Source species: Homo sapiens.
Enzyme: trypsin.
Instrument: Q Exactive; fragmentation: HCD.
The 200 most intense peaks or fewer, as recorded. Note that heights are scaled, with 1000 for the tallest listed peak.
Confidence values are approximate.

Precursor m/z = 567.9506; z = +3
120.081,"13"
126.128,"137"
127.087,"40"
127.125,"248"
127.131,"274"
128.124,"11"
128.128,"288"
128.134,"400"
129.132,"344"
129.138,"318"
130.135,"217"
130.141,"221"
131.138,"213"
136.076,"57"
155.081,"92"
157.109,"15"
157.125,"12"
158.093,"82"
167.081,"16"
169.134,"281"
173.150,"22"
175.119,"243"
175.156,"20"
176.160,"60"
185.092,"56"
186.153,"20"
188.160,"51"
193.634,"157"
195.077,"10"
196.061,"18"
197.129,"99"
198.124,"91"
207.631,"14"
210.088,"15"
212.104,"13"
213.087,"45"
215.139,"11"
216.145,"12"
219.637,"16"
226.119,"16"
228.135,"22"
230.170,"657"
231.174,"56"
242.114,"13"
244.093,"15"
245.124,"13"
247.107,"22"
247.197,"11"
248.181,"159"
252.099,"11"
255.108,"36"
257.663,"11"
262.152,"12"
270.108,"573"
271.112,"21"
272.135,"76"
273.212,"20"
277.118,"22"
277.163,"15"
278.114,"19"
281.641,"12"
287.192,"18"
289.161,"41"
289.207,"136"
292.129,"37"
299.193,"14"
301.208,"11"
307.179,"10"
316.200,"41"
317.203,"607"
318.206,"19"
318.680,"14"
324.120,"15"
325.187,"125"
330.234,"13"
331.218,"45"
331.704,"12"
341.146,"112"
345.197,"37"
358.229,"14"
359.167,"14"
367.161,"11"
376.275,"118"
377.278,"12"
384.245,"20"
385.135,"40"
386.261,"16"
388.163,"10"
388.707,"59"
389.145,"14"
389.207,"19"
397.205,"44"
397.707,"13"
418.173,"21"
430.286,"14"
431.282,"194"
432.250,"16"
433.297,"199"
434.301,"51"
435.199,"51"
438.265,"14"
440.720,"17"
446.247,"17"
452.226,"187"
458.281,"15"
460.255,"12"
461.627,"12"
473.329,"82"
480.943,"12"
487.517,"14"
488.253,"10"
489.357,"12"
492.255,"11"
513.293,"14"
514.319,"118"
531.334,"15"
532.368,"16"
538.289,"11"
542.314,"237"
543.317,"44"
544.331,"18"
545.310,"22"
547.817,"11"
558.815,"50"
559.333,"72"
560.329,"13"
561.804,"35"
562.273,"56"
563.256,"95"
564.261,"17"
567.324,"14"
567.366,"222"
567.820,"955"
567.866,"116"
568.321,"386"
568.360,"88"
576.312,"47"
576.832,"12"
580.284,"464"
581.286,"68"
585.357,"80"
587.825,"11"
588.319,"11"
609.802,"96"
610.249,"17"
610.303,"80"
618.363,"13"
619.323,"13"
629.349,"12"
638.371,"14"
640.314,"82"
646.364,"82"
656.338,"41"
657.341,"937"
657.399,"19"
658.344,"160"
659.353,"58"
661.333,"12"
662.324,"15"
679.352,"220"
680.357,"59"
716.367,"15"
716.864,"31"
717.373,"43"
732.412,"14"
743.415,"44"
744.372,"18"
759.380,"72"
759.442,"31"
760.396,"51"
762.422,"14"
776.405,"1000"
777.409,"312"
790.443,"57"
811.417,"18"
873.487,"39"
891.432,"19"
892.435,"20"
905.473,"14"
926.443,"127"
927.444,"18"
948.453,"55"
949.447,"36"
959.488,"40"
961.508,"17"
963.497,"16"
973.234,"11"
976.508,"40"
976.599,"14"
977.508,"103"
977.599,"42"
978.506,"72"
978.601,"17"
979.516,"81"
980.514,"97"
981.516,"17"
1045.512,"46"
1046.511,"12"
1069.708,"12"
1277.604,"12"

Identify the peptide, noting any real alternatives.
[+229.1629]-SPQDPGDPVQYNR
Confidence in the match: 99%

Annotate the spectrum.
175.119: y1 +R, 289.161: y2 +N, 452.226: y3 +Y, 580.284: y4 +Q, 679.352: y5 +V, 776.405: y6 +P, 388.707: y6++, 891.432: y7 +D, 948.453: y8 +G, 1045.512: y9 +P, 317.203: b1 +[+229.1629]-S, 542.314: b3 +PQ, 657.341: b4 +D, 811.417: b6 +PG, 926.443: b7 +D, 157.109: y1-H2O, 158.093: y1-NH3, 272.135: y2-NH3, 435.199: y3-NH3, 563.256: y4-NH3, 662.324: y5-NH3, 759.380: y6-NH3, 640.314: b4-NH3, 289.207: a1, 386.261: a2, 514.319: a3, 629.349: a4, 562.273: prec-NH3+++, 127.087: internal-PG-CO, 155.081: internal-PG, 169.134: internal-PV-CO, 185.092: internal-DP-CO, 197.129: internal-PV, 198.124: internal-PQ-CO, 213.087: internal-DP, 226.119: internal-PQ, 228.135: internal-VQ, 244.093: internal-QD, 270.108: internal-DPG, 278.114: internal-YN, 292.129: internal-QY, 325.187: internal-PVQ, 341.146: internal-PQD, 367.161: internal-PGDP, 385.135: internal-DPGD, 488.253: internal-PVQY, 610.249: internal-PQDPGD, 136.076: immonium Y, 230.170: tag ion, 126.128: reporter ion, 127.125: reporter ion, 127.131: reporter ion, 128.124: reporter ion, 128.128: reporter ion, 128.134: reporter ion, 129.132: reporter ion, 129.138: reporter ion, 130.135: reporter ion, 130.141: reporter ion, 131.138: reporter ion, 231.174: tag ion isotope, 271.112: internal-DPG isotope, 318.206: b1 isotope, 389.207: y6++ isotope, 543.317: b3 isotope, 564.261: y4-NH3 isotope, 581.286: y4 isotope, 658.344: b4 isotope, 659.353: b4 2nd isotope, 680.357: y5 isotope, 777.409: y6 isotope, 892.435: y7 isotope, 927.444: b7 isotope, 1046.511: y9 isotope

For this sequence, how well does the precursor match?
-1.3 ppm, based on a calculated m/z of 567.9513.

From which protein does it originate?
Melanophilin (MLPH, Q9BV36), residues 444 to 456.